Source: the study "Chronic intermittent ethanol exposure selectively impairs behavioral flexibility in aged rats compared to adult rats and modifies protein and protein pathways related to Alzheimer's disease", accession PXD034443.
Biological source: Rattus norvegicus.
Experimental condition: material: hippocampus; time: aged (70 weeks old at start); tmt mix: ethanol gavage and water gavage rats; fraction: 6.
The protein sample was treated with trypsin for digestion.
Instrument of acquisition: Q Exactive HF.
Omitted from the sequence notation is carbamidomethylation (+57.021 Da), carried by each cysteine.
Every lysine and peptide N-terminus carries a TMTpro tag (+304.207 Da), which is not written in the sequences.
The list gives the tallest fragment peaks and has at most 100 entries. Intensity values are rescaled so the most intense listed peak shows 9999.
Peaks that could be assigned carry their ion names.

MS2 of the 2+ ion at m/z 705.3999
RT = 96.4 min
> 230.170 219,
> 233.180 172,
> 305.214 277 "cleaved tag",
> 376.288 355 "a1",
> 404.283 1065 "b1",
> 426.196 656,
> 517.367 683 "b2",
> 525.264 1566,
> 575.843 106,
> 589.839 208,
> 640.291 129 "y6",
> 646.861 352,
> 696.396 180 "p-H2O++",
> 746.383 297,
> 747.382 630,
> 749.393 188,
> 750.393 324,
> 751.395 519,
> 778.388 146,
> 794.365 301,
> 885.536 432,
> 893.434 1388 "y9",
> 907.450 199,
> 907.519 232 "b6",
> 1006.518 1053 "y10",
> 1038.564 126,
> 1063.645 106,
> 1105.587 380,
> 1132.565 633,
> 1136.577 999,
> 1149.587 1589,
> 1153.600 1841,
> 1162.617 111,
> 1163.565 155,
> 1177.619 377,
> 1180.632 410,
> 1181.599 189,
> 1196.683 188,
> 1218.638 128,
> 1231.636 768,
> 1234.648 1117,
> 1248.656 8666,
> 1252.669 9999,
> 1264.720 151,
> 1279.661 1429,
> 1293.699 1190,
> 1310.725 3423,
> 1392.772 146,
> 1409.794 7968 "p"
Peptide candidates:
- VLPGVDALSNV + a sodium ion in place of a proton (+21.982 Da) (site open) | 40%
Precursor neutral mass: 1408.785 Da